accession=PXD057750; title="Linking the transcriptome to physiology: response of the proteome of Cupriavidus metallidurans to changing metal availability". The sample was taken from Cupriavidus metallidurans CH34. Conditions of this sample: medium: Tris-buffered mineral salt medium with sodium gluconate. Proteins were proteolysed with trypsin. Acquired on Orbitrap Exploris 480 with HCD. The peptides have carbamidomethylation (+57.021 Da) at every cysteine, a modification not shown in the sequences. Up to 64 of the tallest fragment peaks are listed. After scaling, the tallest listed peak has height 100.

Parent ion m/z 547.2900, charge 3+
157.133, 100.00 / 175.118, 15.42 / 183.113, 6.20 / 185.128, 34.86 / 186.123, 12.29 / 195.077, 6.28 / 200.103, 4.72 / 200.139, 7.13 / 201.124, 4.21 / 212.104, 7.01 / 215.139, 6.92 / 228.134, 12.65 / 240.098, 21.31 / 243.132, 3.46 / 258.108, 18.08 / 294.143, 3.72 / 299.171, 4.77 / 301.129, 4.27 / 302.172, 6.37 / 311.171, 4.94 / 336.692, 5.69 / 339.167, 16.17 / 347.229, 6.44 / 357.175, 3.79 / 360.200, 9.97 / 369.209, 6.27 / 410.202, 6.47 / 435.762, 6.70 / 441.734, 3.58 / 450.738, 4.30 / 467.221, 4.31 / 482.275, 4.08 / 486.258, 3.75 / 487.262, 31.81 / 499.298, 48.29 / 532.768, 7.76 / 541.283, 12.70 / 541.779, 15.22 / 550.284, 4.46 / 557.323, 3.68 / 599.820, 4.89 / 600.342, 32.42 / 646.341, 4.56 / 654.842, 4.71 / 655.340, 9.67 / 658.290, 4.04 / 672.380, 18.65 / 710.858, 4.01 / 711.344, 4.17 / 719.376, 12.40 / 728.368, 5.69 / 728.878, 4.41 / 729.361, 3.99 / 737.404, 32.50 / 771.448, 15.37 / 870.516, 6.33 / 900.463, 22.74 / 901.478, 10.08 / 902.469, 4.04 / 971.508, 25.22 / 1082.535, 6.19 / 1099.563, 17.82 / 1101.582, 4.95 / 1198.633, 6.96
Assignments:
ion	m/z
y1	175.118
y4	499.298
y5	600.342
y6	737.404
y6^2	369.209
y7	900.463
y7^2	450.738
y8	971.508
y8^2	486.258
y9	1099.563
y9^2	550.284
y10	1198.633
y10^2	599.820
y12^2	728.368
b2	185.128
y4-17	482.275
y6-18^2	360.200
y7-18^2	441.734
y9-17	1082.535
y9-17^2	541.779
y11-18^2	654.842
y11-17^2	655.340
a2	157.133
parent-18^3	541.283
int. QA	200.103
int. QV-28	200.139
int. LE-28	215.139
int. QV	228.134
int. EQ-18	240.098
int. LE	243.132
int. EQ	258.108
int. VQA	299.171
int. YH	301.129
int. EQV-18	339.167
int. EQV	357.175
Top hit: ALEQVQAYHTPLNR [secure]
PTMs: none
Elemental formula: C72H114N22O22
Calculated monoisotopic mass: 1638.8478 Da
Mass error: +0.2 ppm
Matched intensity: 71%
Cleavages seen: 9 of 13
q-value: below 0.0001
Protein match: AFG1-like ATPase (Rmet_2047, Q1LLQ0)
Residues whose order the peaks leave open: A1-L2, E3-Q4, P11-N13